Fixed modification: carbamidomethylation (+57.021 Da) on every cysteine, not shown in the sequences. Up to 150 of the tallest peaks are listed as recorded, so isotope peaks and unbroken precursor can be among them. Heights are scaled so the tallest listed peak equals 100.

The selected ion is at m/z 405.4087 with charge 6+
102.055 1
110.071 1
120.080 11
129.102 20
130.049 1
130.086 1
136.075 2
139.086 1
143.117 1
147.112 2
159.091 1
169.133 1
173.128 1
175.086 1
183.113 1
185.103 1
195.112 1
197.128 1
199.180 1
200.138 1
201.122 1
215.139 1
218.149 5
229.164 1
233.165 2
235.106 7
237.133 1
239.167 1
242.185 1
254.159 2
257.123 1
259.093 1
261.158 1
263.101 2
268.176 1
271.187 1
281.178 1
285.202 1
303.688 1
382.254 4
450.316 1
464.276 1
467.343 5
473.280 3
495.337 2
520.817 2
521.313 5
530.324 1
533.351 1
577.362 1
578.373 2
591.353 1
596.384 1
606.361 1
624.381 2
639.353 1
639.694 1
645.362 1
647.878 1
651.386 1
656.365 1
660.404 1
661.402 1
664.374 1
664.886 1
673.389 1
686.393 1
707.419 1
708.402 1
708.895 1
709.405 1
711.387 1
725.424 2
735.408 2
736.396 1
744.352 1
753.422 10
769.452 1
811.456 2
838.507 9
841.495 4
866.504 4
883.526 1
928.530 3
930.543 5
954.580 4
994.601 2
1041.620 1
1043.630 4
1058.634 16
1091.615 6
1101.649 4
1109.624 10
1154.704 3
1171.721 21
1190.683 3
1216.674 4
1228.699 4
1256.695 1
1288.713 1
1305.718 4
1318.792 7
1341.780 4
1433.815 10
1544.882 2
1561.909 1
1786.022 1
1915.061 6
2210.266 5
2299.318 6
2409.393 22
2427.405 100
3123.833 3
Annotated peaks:
m/z 147.112: y1 +K
m/z 218.149: y2 +A
m/z 473.280: y8^2
m/z 1058.634: y9 +L
m/z 1171.721: y10 +L
m/z 1318.792: y11 +F
m/z 1433.815: y12 +D
m/z 1561.909: y13 +K
m/z 521.313: y13^3
m/z 725.424: y18^3
m/z 254.159: b2 +PR
m/z 382.254: b3 +K
m/z 495.337: b4 +I
m/z 624.381: b5 +E
m/z 753.422: b6 +E
m/z 866.504: b7 +I
m/z 994.601: b8 +K
m/z 1109.624: b9 +D
m/z 1256.695: b10 +F
m/z 2210.266: b18
m/z 129.102: y1-H2O
m/z 130.086: y1-NH3
m/z 200.138: y2-H2O
m/z 201.122: y2-NH3
m/z 928.530: y8-NH3
m/z 464.276: y8-H2O^2
m/z 1041.620: y9-NH3
m/z 520.817: y9-H2O^2
m/z 1154.704: y10-NH3
m/z 577.362: y10-H2O^2
m/z 651.386: y11-NH3^2
m/z 708.402: y12-H2O^2
m/z 708.895: y12-NH3^2
m/z 1544.882: y13-NH3
m/z 1786.022: y15-H2O
m/z 1915.061: y16-H2O
m/z 237.133: b2-NH3
m/z 239.167: b4-H2O^2
m/z 303.688: b5-H2O^2
m/z 735.408: b6-H2O
m/z 736.396: b6-NH3
m/z 1091.615: b9-H2O
m/z 467.343: a4
m/z 596.384: a5
m/z 838.507: a7
m/z 1228.699: a10
m/z 2427.405: prec
m/z 102.055: imm(E)
m/z 120.080: imm(F)
Peptide call: PRKIEEIKDFLLTARRKDAK
Reliability: almost certain
Chemical formula: C108H187N33O30 | Source protein: Large ribosomal subunit protein eL38 (Rpl38, Q9JJI8) | Position in protein: 2-21

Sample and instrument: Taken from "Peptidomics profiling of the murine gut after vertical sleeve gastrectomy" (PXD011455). The sample was sourced from Mus musculus. The sample: extract: 80% acetonitrile supernatant, HLB solid phase extraction, reduced and alkylated peptides. The peptides were not produced by a protease digestion step. Mass spectrometer: Q Exactive.